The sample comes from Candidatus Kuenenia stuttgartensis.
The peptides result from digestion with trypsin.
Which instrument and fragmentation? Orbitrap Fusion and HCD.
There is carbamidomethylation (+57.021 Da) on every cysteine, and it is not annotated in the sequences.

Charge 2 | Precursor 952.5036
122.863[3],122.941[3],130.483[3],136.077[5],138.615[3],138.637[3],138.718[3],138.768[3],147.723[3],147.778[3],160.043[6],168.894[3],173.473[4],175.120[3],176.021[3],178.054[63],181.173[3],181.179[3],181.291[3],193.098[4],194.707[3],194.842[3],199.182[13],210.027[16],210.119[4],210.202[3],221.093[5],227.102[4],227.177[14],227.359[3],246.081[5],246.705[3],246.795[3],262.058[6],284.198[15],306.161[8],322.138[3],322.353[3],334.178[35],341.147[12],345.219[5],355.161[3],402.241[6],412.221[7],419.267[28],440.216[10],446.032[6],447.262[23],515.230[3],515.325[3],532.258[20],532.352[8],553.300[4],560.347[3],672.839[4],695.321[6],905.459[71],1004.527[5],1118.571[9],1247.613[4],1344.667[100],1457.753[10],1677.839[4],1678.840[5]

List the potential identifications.
LIGYLPENVPLYPEMR, high

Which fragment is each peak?
Imm-Y 136.077, y1 175.120, internal GY-CO 193.098, a2 199.182, internal GY 221.093, internal PE 227.102, b2 227.177, b3 284.198, y2 306.161, internal IGY 334.178, internal PEN 341.147, a4 419.267, internal PENV 440.216, b4 447.262, y4-NH3 515.230, y4 532.258, a5 532.352, b5 560.347, y11++ 672.839, y5 695.321, y7 905.459, y8 1004.527, y9 1118.571, y10 1247.613, y11 1344.667, y12 1457.753, y14 1677.839, y14 isotope 1678.840

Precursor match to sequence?
With a calculated m/z of 952.5030, the error comes to +0.7 ppm.